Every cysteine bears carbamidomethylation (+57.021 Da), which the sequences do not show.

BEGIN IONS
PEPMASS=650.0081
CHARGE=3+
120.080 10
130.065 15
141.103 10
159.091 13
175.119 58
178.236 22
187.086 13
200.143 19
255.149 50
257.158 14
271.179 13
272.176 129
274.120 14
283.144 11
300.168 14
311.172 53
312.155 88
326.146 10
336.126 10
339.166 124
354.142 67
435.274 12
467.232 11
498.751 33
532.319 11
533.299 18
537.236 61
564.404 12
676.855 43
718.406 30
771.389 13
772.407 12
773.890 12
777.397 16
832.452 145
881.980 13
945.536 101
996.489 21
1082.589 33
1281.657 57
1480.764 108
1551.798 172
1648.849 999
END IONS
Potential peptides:
* WLPAQATDRDLVMYLR, 90%
Molecular formula: C88H138N24O24S | Theoretical neutral mass: 1947.0037 Da | Mass error: -0.6 ppm | Explained intensity: 61% | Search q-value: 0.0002 | Order not shown by the fragments: W1-L2, T7-D8, R9-L15
Fragment annotation:
imm(W)	159.091
y1	175.119
y2-17	271.179
a2	272.176
y4-17(2+)	283.144
b2	300.168
y8(2+)	533.299
y11(2+)	676.855
y10	1281.657
y12	1480.764
y13	1551.798
y14	1648.849

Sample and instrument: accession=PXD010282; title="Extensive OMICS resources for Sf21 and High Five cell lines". Species listed for the study: Spodoptera frugiperda and Trichoplusia ni. Experimental condition: strain: High Five; material: cells; extract: tryptic peptides, high pH reversed-phase prefractionated; method: MaxQuant Andromeda peak list, HCD FTMS. Proteolysis: trypsin. Peaks come from MaxQuant's processed lists, in which most multiply charged fragments are given as 1+.